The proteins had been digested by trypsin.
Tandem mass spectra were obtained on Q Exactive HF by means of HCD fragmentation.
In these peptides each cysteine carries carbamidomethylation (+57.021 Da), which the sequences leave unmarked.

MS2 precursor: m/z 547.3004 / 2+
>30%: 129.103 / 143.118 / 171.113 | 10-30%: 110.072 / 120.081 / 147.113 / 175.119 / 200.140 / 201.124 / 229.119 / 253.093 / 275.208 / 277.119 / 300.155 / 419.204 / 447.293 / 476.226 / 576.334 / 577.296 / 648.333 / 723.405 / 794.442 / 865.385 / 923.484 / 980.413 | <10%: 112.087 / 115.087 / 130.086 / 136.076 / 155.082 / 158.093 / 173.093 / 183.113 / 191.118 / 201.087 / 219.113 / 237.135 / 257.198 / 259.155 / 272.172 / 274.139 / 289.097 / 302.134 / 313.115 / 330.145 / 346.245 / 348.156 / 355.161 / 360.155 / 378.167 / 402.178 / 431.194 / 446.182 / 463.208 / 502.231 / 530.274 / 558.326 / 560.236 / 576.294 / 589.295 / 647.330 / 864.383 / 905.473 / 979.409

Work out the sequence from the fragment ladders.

A neutral mass of 1092.586 Da follows from the precursor at m/z 547.3004 with charge 2+.

y ions in order from the C-terminus, measured from water plus a proton (19.018):
y1 147.113: +128.095 = K
y2 275.208: +128.095 = K
y3 346.245: +71.037 = A
y4 447.293: +101.048 = T
y5 576.334: +129.041 = E
y6 723.405: +147.071 = F
y7 794.442: +71.037 = A
y8 923.484: +129.042 = E
Remaining mass between the last y ion and MH+: 170.11 = possibly A + V, or G + L/I

From the N-terminus, the b series, with one proton (1.007) as its origin:
b2 171.113: +170.106 = possibly A + V, or G + L/I
b3 300.155: +129.042 = E

The steps fix <gap 170.106>EAFETAKK, where a mass stands for residues that they leave open.

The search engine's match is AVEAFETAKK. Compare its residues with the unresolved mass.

170.106 = AV (calculated 170.106)
The peptide's calculated mass is 1092.582 Da.

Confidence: 99%
Identified fragments: 147.113: y1 +K, 275.208: y2 +K, 346.245: y3 +A, 447.293: y4 +T, 576.334: y5 +E, 723.405: y6 +F, 794.442: y7 +A, 923.484: y8 +E, 171.113: b2 +AV, 300.155: b3 +E, 129.103: y1-H2O, 130.086: y1-NH3, 257.198: y2-H2O, 558.326: y5-H2O, 905.473: y8-H2O, 143.118: a2, 155.082: internal-TA-H2O, 173.093: internal-TA, 191.118: internal-AF-CO, 200.140: internal-AK, 201.087: internal-EA, 201.124: internal-VE-CO, 219.113: internal-AF, 229.119: internal-VE, 277.119: internal-FE, 302.134: internal-ETA, 330.145: internal-EAF-H2O, 348.156: internal-EAF, 360.155: internal-FET-H2O, 378.167: internal-FET, 120.081: imm. F